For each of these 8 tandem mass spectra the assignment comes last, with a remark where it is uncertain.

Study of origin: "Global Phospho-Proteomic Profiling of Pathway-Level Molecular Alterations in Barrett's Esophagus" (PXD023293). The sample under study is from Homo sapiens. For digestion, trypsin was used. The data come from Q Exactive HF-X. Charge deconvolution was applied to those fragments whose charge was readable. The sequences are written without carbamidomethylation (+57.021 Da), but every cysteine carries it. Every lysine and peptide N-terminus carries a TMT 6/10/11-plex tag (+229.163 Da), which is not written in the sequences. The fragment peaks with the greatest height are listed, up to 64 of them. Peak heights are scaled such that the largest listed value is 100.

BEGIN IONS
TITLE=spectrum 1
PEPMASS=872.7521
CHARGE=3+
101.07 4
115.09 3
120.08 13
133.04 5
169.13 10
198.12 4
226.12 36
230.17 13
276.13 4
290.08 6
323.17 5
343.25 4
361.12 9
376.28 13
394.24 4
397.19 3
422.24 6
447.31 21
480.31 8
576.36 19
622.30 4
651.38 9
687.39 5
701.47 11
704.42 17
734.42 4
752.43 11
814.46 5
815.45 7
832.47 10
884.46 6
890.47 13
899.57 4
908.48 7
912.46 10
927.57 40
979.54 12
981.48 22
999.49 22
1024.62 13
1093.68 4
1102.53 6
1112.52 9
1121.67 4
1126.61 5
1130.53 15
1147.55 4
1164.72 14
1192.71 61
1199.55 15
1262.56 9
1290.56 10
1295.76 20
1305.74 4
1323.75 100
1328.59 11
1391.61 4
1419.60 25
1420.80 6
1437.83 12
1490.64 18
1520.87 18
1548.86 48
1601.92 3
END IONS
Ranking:
1) IHGNTCSMCEAFFQQEAK	0.99
Elemental formula: C106[13C]8H176N28[15N]2O34S3
Explained intensity: 41%
Organism: Homo sapiens
Order not shown by the fragments: G3-N4
Annotation:
mz,ion
101.07,immonium Q
120.08,immonium F
133.04,immonium C(cam)
230.17,tag ion
343.25,b(1)
361.12,CEA internal
376.28,y(1)
447.31,y(2)
480.31,b(2)
576.36,y(3)
651.38,b(4)
687.39,y(4)-NH3
704.42,y(4)
734.42,b(5)-H2O
752.43,b(5)
814.46,y(5)-H2O
815.45,y(5)-NH3
832.47,y(5)
884.46,a(6)
912.46,b(6)
979.54,y(6)
981.48,b(7)-H2O
999.49,b(7)
1102.53,a(8)
1112.52,b(8)-H2O
1126.61,y(7)
1130.53,b(8)
1262.56,a(9)
1290.56,b(9)
1391.61,a(10)
1419.60,b(10)
1490.64,b(11)

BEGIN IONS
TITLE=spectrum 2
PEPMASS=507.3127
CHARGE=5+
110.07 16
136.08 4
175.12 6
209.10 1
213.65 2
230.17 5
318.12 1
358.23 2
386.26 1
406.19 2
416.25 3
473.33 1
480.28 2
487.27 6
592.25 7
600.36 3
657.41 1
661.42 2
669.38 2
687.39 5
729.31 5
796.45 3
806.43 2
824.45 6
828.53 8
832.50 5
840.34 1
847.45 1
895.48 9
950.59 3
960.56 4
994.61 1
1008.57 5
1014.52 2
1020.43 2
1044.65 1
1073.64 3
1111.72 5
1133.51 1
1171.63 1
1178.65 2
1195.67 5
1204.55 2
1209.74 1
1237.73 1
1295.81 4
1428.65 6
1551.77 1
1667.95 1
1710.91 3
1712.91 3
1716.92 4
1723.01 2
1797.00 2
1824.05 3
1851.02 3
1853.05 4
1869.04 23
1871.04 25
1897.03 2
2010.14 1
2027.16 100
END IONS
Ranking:
1) GSPKPSPQPSPKPSPK	0.90
Elemental formula: C104[13C]16H198N24[15N]4O30
Explained intensity: 8%
Organism: Homo sapiens
Order not shown by the fragments: G1-K4, P5-Q8, P9-S10, P11-K12, P13-S14, P15-K16
Annotation:
mz,ion
230.17,tag ion
473.33,y(2)
657.41,y(4)
828.53,b(4)
994.61,b(6)-H2O
1111.72,y(6)
1209.74,a(8)
1237.73,b(8)
1295.81,y(8)

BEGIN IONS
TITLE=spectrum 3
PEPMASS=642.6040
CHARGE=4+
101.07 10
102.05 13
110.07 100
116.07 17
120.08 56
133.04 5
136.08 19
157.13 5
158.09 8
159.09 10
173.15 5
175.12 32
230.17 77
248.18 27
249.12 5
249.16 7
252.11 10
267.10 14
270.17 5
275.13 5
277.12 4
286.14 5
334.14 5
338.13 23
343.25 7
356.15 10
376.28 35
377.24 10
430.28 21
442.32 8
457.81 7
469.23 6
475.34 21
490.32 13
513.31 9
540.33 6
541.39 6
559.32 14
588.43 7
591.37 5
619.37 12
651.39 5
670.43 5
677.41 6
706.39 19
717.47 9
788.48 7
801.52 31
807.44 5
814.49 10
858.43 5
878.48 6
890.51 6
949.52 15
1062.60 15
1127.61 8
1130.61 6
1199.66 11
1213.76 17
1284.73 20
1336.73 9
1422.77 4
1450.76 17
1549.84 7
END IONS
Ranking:
1) FIETSAALHHNVQALFEGVVR	0.99
Elemental formula: C114[13C]4H184N31[15N]O32
Explained intensity: 57%
Organism: Homo sapiens
Order not shown by the fragments: T4-S5, A14-L15, G18-V20
Annotation:
mz,ion
101.07,immonium Q
102.05,immonium E
110.07,immonium H
120.08,immonium F
158.09,y(1)-NH3
175.12,y(1)
230.17,tag ion
249.12,FE-CO internal
252.11,HN internal
275.13,HH internal
277.12,FE internal
286.14,EGV internal
334.14,FEG internal
377.24,b(1)
430.28,y(4)
490.32,b(2)
559.32,y(5)
591.37,a(3)
619.37,b(3)
706.39,y(6)
807.44,b(5)
878.48,b(6)
890.51,y(8)
949.52,b(7)
1062.60,b(8)
1199.66,b(9)
1336.73,b(10)
1422.77,a(11)
1450.76,b(11)
1549.84,b(12)

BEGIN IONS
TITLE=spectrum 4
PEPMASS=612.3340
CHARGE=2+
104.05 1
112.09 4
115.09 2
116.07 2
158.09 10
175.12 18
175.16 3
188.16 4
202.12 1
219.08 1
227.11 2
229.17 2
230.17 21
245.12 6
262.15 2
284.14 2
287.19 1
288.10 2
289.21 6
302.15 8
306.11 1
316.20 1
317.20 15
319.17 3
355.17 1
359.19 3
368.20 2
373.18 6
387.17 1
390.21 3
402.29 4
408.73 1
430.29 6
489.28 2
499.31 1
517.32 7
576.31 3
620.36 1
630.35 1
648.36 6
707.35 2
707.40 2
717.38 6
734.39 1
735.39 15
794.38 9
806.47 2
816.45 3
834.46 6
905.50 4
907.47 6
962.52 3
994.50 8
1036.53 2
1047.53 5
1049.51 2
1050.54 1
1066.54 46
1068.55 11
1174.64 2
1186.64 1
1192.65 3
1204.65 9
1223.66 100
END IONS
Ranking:
1) SISMSVAGSR	0.99
Elemental formula: C47[13C]4H91N14[15N]O17S
Explained intensity: 71%
Organism: Homo sapiens
Order not shown by the fragments: none
Annotation:
mz,ion
104.05,immonium M
112.09,immonium R-NH3
158.09,y(1)-NH3
175.12,y(1)
230.17,tag ion
245.12,y(2)-NH3
262.15,y(2)
288.10,SMS-H2O internal
289.21,a(1)
302.15,y(3)-NH3
306.11,SMS internal
317.20,b(1)
319.17,y(3)
373.18,y(4)-NH3
390.21,y(4)
402.29,a(2)
430.29,b(2)
489.28,y(5)
499.31,b(3)-H2O
517.32,b(3)
576.31,y(6)
620.36,a(4)
630.35,b(4)-H2O
648.36,b(4)
707.35,y(7)
707.40,a(5)
717.38,b(5)-H2O
735.39,b(5)
794.38,y(8)
806.47,a(6)
816.45,b(6)-H2O
834.46,b(6)
905.50,b(7)
907.47,y(9)
962.52,b(8)
1223.66,parent

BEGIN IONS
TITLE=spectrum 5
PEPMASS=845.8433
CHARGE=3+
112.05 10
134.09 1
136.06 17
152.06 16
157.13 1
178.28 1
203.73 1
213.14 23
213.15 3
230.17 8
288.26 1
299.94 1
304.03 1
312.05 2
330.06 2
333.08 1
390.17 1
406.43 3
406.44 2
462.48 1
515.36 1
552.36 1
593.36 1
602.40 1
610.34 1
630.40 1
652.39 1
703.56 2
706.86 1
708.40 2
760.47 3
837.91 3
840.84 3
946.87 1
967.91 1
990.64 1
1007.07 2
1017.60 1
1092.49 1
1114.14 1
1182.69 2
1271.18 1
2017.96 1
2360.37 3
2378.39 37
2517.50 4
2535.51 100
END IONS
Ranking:
1) SVKEDSNLTLQEKK	0.60
Annotation:
mz,ion
230.17,tag ion
552.36,y(5)^2
708.40,b(9)-NH3^2
990.64,y(4)
1017.60,b(5)
2535.51,parent

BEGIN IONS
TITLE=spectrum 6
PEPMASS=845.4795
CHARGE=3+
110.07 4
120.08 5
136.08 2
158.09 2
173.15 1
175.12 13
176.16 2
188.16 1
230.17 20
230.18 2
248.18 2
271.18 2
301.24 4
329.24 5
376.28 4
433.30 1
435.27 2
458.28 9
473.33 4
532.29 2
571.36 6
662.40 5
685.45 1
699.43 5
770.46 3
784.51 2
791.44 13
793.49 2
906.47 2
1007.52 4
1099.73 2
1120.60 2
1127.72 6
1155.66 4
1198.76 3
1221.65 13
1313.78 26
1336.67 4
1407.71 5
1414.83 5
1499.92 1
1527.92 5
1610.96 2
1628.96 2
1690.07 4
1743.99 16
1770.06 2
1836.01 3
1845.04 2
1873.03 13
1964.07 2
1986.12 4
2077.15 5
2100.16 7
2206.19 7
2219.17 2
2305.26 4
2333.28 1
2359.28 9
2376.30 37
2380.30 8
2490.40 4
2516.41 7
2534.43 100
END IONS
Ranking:
1) VELQAKADTLTDEINFLR	0.99
Elemental formula: C107[13C]8H190N26[15N]2O35
Explained intensity: 75%
Order not shown by the fragments: F16-L17
Annotation:
mz,ion
120.08,immonium F
158.09,y(1)-NH3
175.12,y(1)
230.17,tag ion
271.18,y(2)-NH3
301.24,a(1)
329.24,b(1)
435.27,y(3)
458.28,b(2)
532.29,y(4)-NH3
571.36,b(3)
662.40,y(5)
699.43,b(4)
770.46,b(5)
791.44,y(6)
906.47,y(7)
1007.52,y(8)
1099.73,a(6)
1120.60,y(9)
1127.72,b(6)
1198.76,b(7)
1221.65,y(10)
1313.78,b(8)
1336.67,y(11)
1407.71,y(12)
1414.83,b(9)
1499.92,a(10)
1527.92,b(10)
1610.96,b(11)-H2O
1628.96,b(11)
1743.99,b(12)
1836.01,y(14)
1845.04,a(13)
1873.03,b(13)
1964.07,y(15)
1986.12,b(14)
2077.15,y(16)
2100.16,b(15)
2206.19,y(17)
2534.43,parent

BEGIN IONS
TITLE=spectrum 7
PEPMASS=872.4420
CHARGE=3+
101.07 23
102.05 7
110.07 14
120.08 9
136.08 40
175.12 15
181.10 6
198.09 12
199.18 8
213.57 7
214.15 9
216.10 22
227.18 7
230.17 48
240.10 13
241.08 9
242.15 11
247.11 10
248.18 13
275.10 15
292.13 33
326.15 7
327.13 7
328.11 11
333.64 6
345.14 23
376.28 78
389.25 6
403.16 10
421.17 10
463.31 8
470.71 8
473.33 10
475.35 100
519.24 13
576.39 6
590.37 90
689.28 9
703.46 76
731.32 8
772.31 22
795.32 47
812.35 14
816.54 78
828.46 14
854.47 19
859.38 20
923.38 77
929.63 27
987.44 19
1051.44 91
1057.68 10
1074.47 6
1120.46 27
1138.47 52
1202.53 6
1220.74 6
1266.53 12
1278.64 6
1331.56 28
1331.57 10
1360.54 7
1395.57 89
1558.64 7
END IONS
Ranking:
1) CEM(ox)EQQSQEYQILLDVK	0.99
Elemental formula: C106[13C]8H185N25[15N]2O38S2
Explained intensity: 81%
Organism: Homo sapiens
Order not shown by the fragments: C1-E2, M3-E4
Annotation:
mz,ion
101.07,immonium Q
102.05,immonium E
136.08,immonium Y
198.09,QS-H2O internal
199.18,IL-CO internal
214.15,QI-CO internal
216.10,QS internal
227.18,IL internal
230.17,tag ion
242.15,QI internal
292.13,YQ internal
327.13,SQE-H2O internal
345.14,SQE internal
376.28,y(1)
403.16,QEY-H2O internal
421.17,QEY internal
475.35,y(2)
519.24,b(2)
590.37,y(3)
703.46,y(4)
731.32,b(4)-CH4SO
795.32,b(4)
816.54,y(5)
859.38,b(5)-CH4SO
923.38,b(5)
929.63,y(6)
987.44,b(6)-CH4SO
1051.44,b(6)
1057.68,y(7)
1074.47,b(7)-CH4SO
1120.46,b(7)-H2O
1138.47,b(7)
1202.53,b(8)-CH4SO
1220.74,y(8)
1266.53,b(8)
1331.57,b(9)-CH4SO
1395.57,b(9)
1558.64,b(10)

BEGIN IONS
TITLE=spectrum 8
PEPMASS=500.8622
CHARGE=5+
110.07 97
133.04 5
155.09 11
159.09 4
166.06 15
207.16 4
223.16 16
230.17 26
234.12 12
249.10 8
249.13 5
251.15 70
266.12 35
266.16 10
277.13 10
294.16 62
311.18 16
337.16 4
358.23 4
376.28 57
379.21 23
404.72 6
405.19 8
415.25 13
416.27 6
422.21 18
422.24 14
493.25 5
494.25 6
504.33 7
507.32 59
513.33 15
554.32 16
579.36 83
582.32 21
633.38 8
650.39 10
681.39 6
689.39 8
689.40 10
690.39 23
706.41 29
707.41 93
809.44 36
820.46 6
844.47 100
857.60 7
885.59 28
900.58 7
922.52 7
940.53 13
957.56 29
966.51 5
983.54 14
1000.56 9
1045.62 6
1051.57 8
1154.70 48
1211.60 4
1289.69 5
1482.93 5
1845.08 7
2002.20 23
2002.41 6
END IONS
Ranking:
1) QGLKCEDCGMNVHHK	0.99
Elemental formula: C96[13C]12H177N28[15N]3O30S3
Explained intensity: 21%
Organism: Homo sapiens
Order not shown by the fragments: L3-K4, E6-D7, G9-V12
Annotation:
mz,ion
110.07,immonium H
133.04,immonium C(cam)
230.17,tag ion
358.23,b(1)
376.28,y(1)
415.25,b(2)
513.33,y(2)
650.39,y(3)
857.60,a(4)
885.59,b(4)
1045.62,b(5)
1051.57,y(7)
1211.60,y(8)
1289.69,b(7)